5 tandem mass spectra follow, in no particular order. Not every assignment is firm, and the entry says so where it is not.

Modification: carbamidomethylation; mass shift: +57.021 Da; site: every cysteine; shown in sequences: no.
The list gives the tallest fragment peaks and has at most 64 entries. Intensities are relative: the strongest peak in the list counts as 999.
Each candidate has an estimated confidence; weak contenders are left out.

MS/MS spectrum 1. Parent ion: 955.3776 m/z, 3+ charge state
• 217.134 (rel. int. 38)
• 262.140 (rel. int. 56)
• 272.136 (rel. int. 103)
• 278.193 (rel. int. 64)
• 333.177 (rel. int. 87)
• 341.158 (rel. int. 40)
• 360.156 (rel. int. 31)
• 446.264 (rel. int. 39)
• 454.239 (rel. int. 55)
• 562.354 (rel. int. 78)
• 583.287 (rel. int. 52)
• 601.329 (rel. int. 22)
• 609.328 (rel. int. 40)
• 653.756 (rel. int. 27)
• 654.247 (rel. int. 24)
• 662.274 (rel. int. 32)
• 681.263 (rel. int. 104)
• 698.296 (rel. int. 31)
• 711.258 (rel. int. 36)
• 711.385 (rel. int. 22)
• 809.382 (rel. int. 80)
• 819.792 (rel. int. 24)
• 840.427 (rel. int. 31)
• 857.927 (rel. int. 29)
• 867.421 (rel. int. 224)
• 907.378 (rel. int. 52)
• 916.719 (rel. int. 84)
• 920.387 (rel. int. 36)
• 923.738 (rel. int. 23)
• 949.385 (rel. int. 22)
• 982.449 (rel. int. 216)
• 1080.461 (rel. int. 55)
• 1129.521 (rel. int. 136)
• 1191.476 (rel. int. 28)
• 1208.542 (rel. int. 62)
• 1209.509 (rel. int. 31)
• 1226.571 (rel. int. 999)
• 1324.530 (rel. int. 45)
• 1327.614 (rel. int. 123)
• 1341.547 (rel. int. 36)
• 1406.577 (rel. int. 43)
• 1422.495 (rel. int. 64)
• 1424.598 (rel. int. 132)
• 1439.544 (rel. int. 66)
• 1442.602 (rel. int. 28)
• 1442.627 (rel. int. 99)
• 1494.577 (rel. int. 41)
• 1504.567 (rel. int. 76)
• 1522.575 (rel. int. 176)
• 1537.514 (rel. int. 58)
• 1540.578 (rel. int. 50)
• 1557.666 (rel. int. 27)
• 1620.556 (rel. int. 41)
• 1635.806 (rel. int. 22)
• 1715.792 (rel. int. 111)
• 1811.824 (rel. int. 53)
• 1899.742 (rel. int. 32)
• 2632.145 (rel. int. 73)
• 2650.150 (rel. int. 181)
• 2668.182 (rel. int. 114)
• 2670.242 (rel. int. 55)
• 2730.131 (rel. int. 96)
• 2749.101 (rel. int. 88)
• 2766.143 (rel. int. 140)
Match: RDS(ph)LEKES(ph)SDDDTPFDGSNYLADK - possible; alternatively RDS(ph)LEKESS(ph)DDDTPFDGSNYLADK - possible
Same sequence; the site is what is uncertain.
Species: Homo sapiens
Ions assigned (best match):
m/z 262.140: y2
m/z 272.136: b2
m/z 333.177: y3
m/z 341.158: b3-H3PO4
m/z 360.156: int PFD
m/z 446.264: y4
m/z 454.239: b4-H3PO4
m/z 583.287: b5-H3PO4
m/z 609.328: y5
m/z 681.263: b5
m/z 711.385: b6-H3PO4
m/z 819.792: b13²⁺
m/z 840.427: b7-H3PO4
m/z 867.421: y8
m/z 920.387: b7-H2O
m/z 949.385: prec-H2O³⁺
m/z 982.449: y9
m/z 1129.521: y10
m/z 1226.571: y11
m/z 1327.614: y12
m/z 1422.495: b11
m/z 1439.544: b12-H3PO4
m/z 1537.514: b12
m/z 1540.578: b13-H3PO4
m/z 1557.666: y14
m/z 1620.556: b13-H2O
m/z 1899.742: b16-H3PO4

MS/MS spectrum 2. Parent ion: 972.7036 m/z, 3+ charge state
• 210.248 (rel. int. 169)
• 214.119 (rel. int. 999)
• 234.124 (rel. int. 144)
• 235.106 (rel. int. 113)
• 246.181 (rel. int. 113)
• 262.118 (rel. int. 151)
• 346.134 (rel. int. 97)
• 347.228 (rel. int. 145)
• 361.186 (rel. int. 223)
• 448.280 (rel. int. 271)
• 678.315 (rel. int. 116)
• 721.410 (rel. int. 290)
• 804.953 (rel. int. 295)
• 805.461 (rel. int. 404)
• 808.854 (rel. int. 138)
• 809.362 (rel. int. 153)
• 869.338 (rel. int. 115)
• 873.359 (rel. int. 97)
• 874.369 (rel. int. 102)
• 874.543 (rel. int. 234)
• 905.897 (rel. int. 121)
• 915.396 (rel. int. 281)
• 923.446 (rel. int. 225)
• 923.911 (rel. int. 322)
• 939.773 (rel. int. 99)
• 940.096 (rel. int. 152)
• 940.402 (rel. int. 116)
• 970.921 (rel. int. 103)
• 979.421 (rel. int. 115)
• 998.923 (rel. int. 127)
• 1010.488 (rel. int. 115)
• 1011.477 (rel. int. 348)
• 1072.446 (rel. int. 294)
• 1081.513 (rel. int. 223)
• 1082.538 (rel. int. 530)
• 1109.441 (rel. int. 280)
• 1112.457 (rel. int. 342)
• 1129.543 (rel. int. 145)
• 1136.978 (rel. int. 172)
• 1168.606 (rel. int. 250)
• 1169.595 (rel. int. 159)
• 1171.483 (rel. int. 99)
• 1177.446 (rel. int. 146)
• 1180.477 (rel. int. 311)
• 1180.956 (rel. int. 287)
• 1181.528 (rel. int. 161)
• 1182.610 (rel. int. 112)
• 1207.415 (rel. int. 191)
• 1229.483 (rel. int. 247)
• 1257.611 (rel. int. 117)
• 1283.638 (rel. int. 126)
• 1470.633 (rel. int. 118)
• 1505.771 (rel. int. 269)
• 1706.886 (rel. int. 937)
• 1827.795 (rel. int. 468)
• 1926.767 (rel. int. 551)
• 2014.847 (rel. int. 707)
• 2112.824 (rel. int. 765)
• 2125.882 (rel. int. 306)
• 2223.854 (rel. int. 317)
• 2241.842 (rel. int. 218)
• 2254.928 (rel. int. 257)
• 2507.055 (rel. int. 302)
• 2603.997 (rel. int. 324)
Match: VNFS(ph)EEGETEEDDQDS(ph)SHSSVTTVK - possible; alternatively VNFS(ph)EEGETEEDDQDSS(ph)HSSVTTVK - unlikely; alternatively VNFSEEGET(ph)EEDDQDS(ph)SHSSVTTVK - unlikely; alternatively VNFSEEGET(ph)EEDDQDSS(ph)HSSVTTVK - unlikely
Same sequence; the site is what is uncertain.
Species: Homo sapiens
Ions assigned (best match):
m/z 214.119: b2
m/z 246.181: y2
m/z 347.228: y3
m/z 361.186: b3
m/z 448.280: y4
m/z 721.410: y7
m/z 808.854: y15-H3PO4²⁺
m/z 809.362: y15-H3PO4²⁺ M+1
m/z 874.369: b8-H3PO4
m/z 923.911: y17-H3PO4²⁺
m/z 1129.543: y11-H3PO4
m/z 1229.483: y22-H3PO4²⁺
m/z 1257.611: y12-H3PO4
m/z 1470.633: y13
m/z 1926.767: y17-H2O
m/z 2112.824: y19-H2O
m/z 2241.842: y20-H2O

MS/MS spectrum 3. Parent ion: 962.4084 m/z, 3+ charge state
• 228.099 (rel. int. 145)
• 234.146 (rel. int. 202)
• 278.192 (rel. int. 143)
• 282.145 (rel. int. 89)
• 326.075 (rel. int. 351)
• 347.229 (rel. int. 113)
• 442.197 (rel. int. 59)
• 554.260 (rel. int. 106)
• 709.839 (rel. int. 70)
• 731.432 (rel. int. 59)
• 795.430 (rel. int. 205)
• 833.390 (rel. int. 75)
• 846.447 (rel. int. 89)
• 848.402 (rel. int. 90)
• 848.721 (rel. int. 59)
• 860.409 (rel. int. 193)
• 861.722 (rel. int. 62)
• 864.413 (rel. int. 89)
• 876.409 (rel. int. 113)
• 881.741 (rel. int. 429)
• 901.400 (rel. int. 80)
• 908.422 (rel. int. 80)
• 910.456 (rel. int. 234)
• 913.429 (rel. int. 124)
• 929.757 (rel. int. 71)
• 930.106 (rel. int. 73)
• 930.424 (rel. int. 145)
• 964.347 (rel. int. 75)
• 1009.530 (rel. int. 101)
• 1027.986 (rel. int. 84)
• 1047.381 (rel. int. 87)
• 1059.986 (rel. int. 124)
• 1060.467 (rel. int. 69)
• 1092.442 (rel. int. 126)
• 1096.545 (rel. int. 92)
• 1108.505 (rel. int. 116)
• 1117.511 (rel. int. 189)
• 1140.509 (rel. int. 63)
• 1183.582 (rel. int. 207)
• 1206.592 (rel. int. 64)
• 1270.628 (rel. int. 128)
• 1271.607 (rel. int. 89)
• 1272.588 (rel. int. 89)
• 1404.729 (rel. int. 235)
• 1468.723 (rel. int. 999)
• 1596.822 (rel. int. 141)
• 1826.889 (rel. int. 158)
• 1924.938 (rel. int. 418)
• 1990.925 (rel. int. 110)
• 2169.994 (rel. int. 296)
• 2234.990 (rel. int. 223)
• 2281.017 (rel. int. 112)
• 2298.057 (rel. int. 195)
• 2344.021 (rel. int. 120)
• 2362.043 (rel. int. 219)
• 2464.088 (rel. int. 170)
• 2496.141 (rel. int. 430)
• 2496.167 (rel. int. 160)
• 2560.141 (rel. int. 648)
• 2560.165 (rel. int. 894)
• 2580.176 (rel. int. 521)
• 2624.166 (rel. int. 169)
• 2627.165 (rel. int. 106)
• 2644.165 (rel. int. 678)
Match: S(ph)GTPTQDEM(ox)MDKPTSSSVDTM(ox)SLLSK - possible; alternatively SGT(ph)PTQDEM(ox)MDKPTSSSVDTM(ox)SLLSK - unlikely; alternatively S(ph)GTPTQDEMM(ox)DKPTSSSVDTM(ox)SLLSK - unlikely
Same sequence; the site is what is uncertain.
Species: Homo sapiens
Ions assigned (best match):
m/z 228.099: b3-H3PO4
m/z 234.146: y2
m/z 326.075: b3
m/z 347.229: y3
m/z 442.197: int PTQD
m/z 554.260: b6-H3PO4
m/z 731.432: y7-CH4SO
m/z 795.430: y7
m/z 910.456: y8
m/z 913.429: y17-NH3²⁺
m/z 929.757: prec-H3PO4³⁺
m/z 1009.530: y9
m/z 1027.986: y19-CH4SO²⁺
m/z 1059.986: y19²⁺
m/z 1096.545: y10
m/z 1108.505: y20-H2O²⁺
m/z 1117.511: y20²⁺
m/z 1183.582: y11
m/z 1270.628: y12
m/z 1404.729: y14-CH4SO
m/z 1468.723: y14
m/z 1596.822: y15
m/z 2169.994: y20-CH4SO
m/z 2298.057: y21-CH4SO
m/z 2344.021: y21-H2O
m/z 2362.043: y21
m/z 2496.141: y23-CH4SO
m/z 2560.141: y23
m/z 2644.165: y24-NH3

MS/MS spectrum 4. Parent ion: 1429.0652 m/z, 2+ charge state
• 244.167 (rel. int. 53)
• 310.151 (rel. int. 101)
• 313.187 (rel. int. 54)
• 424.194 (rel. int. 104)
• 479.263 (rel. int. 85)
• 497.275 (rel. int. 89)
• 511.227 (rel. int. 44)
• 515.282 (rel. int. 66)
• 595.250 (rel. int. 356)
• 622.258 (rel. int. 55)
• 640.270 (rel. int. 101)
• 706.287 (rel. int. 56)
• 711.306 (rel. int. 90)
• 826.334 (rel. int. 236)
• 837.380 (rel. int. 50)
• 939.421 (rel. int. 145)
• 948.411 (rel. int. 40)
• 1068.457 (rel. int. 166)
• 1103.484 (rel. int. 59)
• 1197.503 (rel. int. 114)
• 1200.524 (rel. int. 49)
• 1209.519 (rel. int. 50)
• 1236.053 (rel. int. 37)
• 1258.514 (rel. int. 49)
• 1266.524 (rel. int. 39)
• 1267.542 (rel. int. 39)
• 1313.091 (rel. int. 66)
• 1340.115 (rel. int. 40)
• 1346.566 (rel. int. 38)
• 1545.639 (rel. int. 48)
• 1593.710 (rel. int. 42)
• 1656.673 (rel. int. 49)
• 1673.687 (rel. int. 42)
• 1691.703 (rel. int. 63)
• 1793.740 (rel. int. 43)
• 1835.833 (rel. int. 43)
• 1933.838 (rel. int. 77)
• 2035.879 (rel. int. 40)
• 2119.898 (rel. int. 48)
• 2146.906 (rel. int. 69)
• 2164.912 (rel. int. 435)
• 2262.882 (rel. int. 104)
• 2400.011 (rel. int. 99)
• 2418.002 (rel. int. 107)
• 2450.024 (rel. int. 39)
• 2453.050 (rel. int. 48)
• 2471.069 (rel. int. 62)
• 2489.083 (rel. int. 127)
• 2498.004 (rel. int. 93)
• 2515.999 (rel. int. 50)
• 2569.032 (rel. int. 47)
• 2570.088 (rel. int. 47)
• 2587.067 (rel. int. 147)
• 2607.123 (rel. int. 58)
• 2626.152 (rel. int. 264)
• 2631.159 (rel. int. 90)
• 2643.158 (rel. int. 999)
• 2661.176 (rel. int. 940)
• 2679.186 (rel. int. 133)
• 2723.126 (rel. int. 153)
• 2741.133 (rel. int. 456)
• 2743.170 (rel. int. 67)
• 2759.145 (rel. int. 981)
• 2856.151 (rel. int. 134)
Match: TAHNSEADLEES(ph)FNEHELEPSS(ph)PK - probable; alternatively TAHNSEADLEES(ph)FNEHELEPS(ph)SPK - unlikely
Same sequence; the site is what is uncertain.
Elemental formula: C113H171N31O52P2
Bond coverage: 14 of 23
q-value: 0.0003
Species: Homo sapiens
Ions assigned (best match):
m/z 244.167: y2
m/z 310.151: b3
m/z 313.187: y3-H3PO4
m/z 424.194: b4
m/z 497.275: y5-H3PO4
m/z 511.227: b5
m/z 595.250: y5
m/z 622.258: b6-H2O
m/z 640.270: b6
m/z 706.287: y6-H2O
m/z 711.306: b7
m/z 826.334: b8
m/z 837.380: y7
m/z 939.421: b9
m/z 948.411: y8-H2O
m/z 1068.457: b10
m/z 1103.484: y9
m/z 1197.503: b11
m/z 1266.524: b12-H3PO4
m/z 1346.566: y11
m/z 1656.673: b15-H3PO4
m/z 1691.703: y14-H3PO4
m/z 1793.740: b16-H3PO4
m/z 1933.838: y16-H3PO4
m/z 2035.879: b18-H3PO4
m/z 2119.898: y18-H3PO4
m/z 2164.912: b19-H3PO4
m/z 2262.882: b19
m/z 2450.024: y21-H3PO4
m/z 2515.999: b22-H3PO4
m/z 2587.067: y22-H3PO4

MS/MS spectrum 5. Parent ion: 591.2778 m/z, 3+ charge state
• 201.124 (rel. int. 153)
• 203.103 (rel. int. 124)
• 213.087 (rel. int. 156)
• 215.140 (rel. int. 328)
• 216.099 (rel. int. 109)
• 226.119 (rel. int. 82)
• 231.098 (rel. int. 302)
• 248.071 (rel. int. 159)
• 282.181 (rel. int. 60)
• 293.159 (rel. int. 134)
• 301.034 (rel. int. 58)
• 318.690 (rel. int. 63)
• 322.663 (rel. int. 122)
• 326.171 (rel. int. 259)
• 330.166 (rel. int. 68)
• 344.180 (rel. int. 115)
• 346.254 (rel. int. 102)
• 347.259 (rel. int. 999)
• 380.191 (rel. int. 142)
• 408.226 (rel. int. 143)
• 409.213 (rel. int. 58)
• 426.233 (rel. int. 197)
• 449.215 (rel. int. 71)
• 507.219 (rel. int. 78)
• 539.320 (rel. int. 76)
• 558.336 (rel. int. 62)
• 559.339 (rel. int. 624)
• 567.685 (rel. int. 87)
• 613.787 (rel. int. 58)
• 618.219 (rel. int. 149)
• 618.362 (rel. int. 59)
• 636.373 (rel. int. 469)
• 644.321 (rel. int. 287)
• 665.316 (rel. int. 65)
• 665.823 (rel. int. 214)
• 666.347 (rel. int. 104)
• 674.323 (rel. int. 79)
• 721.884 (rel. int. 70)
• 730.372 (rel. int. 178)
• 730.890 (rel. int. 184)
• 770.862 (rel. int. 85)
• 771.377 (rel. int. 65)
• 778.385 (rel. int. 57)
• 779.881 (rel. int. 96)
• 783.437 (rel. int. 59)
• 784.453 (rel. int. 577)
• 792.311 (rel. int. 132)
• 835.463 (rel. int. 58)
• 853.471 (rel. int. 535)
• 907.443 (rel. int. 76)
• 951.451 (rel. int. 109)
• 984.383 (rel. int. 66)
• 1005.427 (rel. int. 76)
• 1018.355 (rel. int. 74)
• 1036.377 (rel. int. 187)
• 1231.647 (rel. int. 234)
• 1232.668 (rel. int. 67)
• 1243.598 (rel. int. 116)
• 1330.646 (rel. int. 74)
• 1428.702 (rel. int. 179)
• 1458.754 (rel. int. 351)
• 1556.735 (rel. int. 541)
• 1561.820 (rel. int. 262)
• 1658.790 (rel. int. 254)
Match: TNPPTQKPPS(ph)PPMSGR - probable
Elemental formula: C72H119N22O26PS
Bond coverage: 3 of 15
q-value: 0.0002
Species: Homo sapiens
Ions assigned:
m/z 216.099: b2
m/z 322.663: y6²⁺
m/z 644.321: y6
m/z 907.443: y9-H3PO4
m/z 1005.427: y9
m/z 1458.754: y14-H3PO4
m/z 1556.735: y14

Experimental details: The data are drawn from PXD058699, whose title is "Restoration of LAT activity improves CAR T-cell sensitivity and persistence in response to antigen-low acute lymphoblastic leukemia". The sample under study is from Homo sapiens. Protein digestion was performed with trypsin. The spectra were recorded on Q Exactive HF-X. Processing: isotope clusters collapsed and converted to charge 1; other peaks left as measured.